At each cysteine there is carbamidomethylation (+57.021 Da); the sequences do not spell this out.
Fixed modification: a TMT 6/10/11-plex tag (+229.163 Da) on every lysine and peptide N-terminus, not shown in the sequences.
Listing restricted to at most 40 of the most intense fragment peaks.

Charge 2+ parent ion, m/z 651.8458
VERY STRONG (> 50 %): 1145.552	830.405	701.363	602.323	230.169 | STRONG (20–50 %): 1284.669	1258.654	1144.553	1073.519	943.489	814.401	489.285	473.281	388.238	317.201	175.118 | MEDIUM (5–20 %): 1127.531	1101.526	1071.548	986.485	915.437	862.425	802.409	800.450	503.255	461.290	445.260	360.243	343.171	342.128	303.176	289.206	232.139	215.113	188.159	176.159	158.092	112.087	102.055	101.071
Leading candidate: SATPDELQGR (99%)
Modifications: only the fixed ones
Precursor error: -0.6 ppm
Matched intensity: 68%
Cleavages seen: 8 of 9
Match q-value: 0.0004
Protein: Peptide-N(4)-(N-acetyl-beta-glucosaminyl)asparagine amidase (NEMVEDRAFT_v1g129845, A7SSF4)
Protein positions: 424-433
Species: Nematostella vectensis
Order not shown by the fragments: P4-D5
Peaks accounted for: 101.071 imm. Q | 102.055 imm. E | 112.087 imm. R-NH3 | 158.092 y1-NH3 | 175.118 y1 | 215.113 y2-NH3 | 230.169 intact tag | 232.139 y2 | 289.206 a1 | 317.201 b1 | 342.128 PDE internal | 343.171 y3-NH3 | 360.243 a2 | 388.238 b2 | 461.290 a3 | 473.281 y4 | 489.285 b3 | 602.323 y5 | 701.363 b5 | 802.409 a6 | 814.401 y7 | 830.405 b6 | 943.489 b7 | 986.485 y9 | 1071.548 b8

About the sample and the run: Organism: Nematostella vectensis. Recorded for this sample: material: decellularized mesoglea (extracellular matrix). Proteolytic enzyme: trypsin. The instrument in this experiment was Q Exactive.